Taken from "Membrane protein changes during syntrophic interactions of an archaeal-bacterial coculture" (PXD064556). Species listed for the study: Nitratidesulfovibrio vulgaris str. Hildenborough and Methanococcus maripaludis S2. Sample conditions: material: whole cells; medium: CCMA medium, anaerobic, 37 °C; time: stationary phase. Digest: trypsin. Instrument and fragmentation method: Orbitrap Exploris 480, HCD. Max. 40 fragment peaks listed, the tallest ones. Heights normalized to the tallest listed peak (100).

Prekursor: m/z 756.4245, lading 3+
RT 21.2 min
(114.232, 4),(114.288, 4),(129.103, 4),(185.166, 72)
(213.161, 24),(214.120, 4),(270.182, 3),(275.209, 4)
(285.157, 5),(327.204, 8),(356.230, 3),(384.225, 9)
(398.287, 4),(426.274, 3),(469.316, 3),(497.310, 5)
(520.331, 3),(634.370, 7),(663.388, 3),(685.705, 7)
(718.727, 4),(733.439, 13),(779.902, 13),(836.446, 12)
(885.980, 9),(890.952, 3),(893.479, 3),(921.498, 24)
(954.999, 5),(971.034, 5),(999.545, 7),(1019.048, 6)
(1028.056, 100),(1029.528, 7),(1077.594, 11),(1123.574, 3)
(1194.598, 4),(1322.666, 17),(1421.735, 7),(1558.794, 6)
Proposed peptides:
1. LVGGVAVIHVGAATETEMKEKK, very strong, 99%
Modified residues: none
Chemical formula: C99H171N27O31S
Calculated monoisotopic mass: 2266.2355 Da
Matched intensity: 86%
Bond coverage: 15 of 21
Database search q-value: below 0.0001
Protein match: Chaperonin GroEL (groEL, Q72AL6)
Residues: 372-393
Peak labels: 129.103 = y1-H2O+; 185.166 = a2+; 213.161 = b2+; 214.120 = internal VGG; 270.182 = b3+; 275.209 = y2+; 285.157 = internal GGVA; 327.204 = b4+; 426.274 = b5+; 469.316 = a6+; 497.310 = b6+; 663.388 = y5+; 685.705 = y20+++; 718.727 = y21+++; 779.902 = y14++; 836.446 = y15++; 885.980 = y16++; 893.479 = y7+; 921.498 = y17++; 971.034 = y18++; 999.545 = y19++; 1019.048 = y20-H2O++; 1028.056 = y20++; 1077.594 = y21++; 1123.574 = y9+; 1194.598 = y10+; 1322.666 = y12+; 1421.735 = y13+; 1558.794 = y14+